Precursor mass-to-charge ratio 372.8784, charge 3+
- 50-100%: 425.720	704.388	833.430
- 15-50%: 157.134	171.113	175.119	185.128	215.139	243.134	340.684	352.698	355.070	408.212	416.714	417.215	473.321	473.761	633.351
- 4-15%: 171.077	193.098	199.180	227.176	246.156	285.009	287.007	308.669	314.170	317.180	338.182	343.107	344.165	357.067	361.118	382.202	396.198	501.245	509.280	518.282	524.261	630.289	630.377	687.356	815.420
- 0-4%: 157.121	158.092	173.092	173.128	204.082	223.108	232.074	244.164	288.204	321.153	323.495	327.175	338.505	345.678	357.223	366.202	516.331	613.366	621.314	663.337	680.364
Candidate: VALEAC(+57.02)VKAR [99%]
Mods: carbamidomethylation on C6 | Monoisotopic mass: 1115.6121 Da | Mass error: +1.1 ppm | Explained intensity: 62% | Bonds covered: 8 of 9
Assigned peaks:
| m/z | ion |
|---|---|
| 157.134 | AL-CO internal |
| 158.092 | y1-NH3 |
| 171.113 | b2 |
| 175.119 | y1 |
| 185.128 | AL internal |
| 204.082 | AC(+57.02)-CO internal |
| 215.139 | LE-CO internal |
| 232.074 | AC(+57.02) internal |
| 243.134 | LE internal |
| 246.156 | y2 |
| 308.669 | y5-NH3++ |
| 314.170 | ALE internal |
| 317.180 | y5++ |
| 343.107 | EAC(+57.02)-H2O internal |
| 352.698 | y6++ |
| 357.223 | y3-NH3 |
| 361.118 | EAC(+57.02) internal |
| 408.212 | y7-H2O++ |
| 417.215 | y7++ |
| 473.321 | y4 |
| 473.761 | y8++ |
| 509.280 | y9++ |
| 633.351 | y5 |
| 687.356 | y6-NH3 |
| 704.388 | y6 |
| 815.420 | y7-H2O |
| 833.430 | y7 |

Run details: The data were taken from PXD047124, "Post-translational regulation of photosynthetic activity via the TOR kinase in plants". Derived from Nicotiana benthamiana. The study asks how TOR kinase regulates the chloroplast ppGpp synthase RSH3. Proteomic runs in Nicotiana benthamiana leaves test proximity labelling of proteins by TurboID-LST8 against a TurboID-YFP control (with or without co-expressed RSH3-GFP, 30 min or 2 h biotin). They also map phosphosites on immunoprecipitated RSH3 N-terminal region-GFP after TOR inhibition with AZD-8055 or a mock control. Sample details: material: leaf; treatment: vehicle (DMSO). Proteolytic enzyme: trypsin. How were the spectra acquired? On Q Exactive, using HCD.